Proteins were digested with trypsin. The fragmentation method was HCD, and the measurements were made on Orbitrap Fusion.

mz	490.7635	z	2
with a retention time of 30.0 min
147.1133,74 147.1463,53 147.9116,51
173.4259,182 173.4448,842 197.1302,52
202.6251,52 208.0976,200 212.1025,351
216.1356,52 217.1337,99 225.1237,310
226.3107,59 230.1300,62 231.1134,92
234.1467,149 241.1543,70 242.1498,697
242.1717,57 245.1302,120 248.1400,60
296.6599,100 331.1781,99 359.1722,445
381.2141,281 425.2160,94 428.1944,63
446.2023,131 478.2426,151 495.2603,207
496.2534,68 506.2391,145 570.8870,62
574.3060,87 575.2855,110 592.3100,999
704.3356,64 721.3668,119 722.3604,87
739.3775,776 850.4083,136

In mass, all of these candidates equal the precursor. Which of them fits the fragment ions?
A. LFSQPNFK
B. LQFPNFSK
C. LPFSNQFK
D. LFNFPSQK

Result: B, LQFPNFSK.

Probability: 99%
Ion assignments: 147.1133 y1, 212.1025 int(PN), 216.1356 y2-H2O, 217.1337 int(FP-CO), 225.1237 b2-NH3, 234.1467 y2, 242.1498 b2, 245.1302 int(FP), 296.6599 y5 2+, 359.1722 int(FPN), 381.2141 y3, 425.2160 y7-H2O 2+, 446.2023 int(PNFS), 495.2603 y4, 506.2391 int(FPNF), 574.3060 y5-H2O, 575.2855 y5-NH3, 592.3100 y5, 721.3668 y6-H2O, 722.3604 y6-NH3, 739.3775 y6, 850.4083 y7-NH3